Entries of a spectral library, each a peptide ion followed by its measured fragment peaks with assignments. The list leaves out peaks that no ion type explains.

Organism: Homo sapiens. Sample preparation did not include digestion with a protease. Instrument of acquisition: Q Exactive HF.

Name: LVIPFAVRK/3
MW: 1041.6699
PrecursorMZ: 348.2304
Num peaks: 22
84.0812 7 K-NH3 immonium
86.0968 100 L/I immonium
120.0808 17 F immonium
129.1021 7 y_1-H2O
130.0866 1 y_1-NH3
147.1129 2 y_1
183.1492 2 int(IP-CO)
185.1646 38 a_2
211.1442 3 int(IP)
213.1597 11 b_2
217.1331 15 int(PF-CO)
245.1277 6 int(PF)
303.2135 2 y_2
310.6981 2 y_5 2+
316.1651 3 int(PFA)
359.2230 31 y_6 2+
402.2831 3 y_3
415.7664 1 y_7 2+
473.3190 17 y_4
620.3863 21 y_5
700.4081 1 y_6-NH3
717.4388 20 y_6
Match confidence: 0.99